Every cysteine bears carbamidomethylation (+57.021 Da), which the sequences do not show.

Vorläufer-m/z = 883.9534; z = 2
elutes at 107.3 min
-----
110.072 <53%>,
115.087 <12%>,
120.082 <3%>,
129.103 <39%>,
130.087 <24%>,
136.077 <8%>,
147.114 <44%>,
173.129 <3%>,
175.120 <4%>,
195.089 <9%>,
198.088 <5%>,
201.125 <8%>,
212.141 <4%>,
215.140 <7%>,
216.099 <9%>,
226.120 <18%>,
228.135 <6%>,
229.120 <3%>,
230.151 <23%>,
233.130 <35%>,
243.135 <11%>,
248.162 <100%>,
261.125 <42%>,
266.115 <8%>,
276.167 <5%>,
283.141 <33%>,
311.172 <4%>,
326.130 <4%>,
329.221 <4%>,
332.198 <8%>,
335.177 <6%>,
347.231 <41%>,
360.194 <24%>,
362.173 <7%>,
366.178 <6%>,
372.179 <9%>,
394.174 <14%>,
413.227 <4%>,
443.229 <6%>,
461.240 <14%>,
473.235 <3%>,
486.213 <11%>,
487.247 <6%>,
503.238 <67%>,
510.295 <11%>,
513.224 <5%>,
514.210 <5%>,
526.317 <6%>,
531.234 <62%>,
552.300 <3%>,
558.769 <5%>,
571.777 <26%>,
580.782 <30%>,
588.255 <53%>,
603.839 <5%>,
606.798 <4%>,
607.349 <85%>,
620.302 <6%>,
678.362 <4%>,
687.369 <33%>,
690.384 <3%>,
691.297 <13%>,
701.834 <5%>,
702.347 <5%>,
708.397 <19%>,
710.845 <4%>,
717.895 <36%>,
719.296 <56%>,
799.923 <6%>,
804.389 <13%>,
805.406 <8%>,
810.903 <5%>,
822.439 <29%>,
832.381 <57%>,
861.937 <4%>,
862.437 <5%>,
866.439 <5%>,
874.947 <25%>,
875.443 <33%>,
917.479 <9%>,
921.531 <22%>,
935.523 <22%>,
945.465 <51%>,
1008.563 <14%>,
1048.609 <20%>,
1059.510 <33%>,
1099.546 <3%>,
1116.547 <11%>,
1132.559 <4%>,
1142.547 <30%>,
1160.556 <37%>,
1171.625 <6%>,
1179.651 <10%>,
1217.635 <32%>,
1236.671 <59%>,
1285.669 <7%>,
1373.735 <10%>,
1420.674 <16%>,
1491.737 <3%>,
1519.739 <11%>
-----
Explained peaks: 110.072 Imm-H; 129.103 y1-H2O; 130.087 y1-NH3; 136.077 Imm-Y; 147.114 y1; 173.129 internal-VT-CO; 195.089 internal-HG; 198.088 internal-NT-H2O; 201.125 internal-VT; 216.099 internal-NT; 226.120 internal-PQ; 228.135 internal-IN; 230.151 y2-H2O; 233.130 internal-PY-CO; 248.162 y2; 261.125 internal-PY; 266.115 b3; 283.141 internal-GPQ; 326.130 internal-HGM; 329.221 y3-H2O; 347.231 y3; 360.194 internal-PYV; 362.173 internal-TPY; 366.178 a4; 394.174 b4; 461.240 internal-TPYV; 473.235 b9++; 503.238 a5; 510.295 y4; 513.224 b5-H2O; 514.210 b5-NH3; 531.234 b5; 571.777 b11-H2O++; 580.782 b11++; 588.255 b6; 607.349 y5; 620.302 b12-H2O++; 678.362 y12-H2O++; 687.369 y12++; 690.384 y6-H2O; 691.297 a7; 701.834 b13-H2O++; 708.397 y6; 710.845 b13++; 719.296 b7; 799.923 y14++; 804.389 a8; 805.406 y7-NH3; 810.903 b15++; 822.439 y7; 832.381 b8; 874.947 prec-H2O++; 875.443 prec-NH3++; 935.523 y8; 945.465 b9; 1048.609 y9; 1059.510 b10; 1132.559 a11; 1142.547 b11-H2O; 1160.556 b11; 1179.651 y10; 1236.671 y11; 1373.735 y12; 1420.674 b13; 1519.739 b14
Call: [Gln->pyro-Glu]-QGPQHGMLINTPYVTK, probability 0.99
Modified residues: cyclisation to pyroglutamate on the N-terminus; Monoisotopic mass: 1765.8821 Da; Backbone bonds with an ion: 14 of 15; From protein: Acetyl-CoA carboxylase 2 (ACACB, O00763); Protein's organism: Homo sapiens

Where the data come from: The sample was taken from Homo sapiens. Sample conditions: method: Q Exactive, LC-MS/MS. Digested with trypsin. Precursor fragmentation: HCD.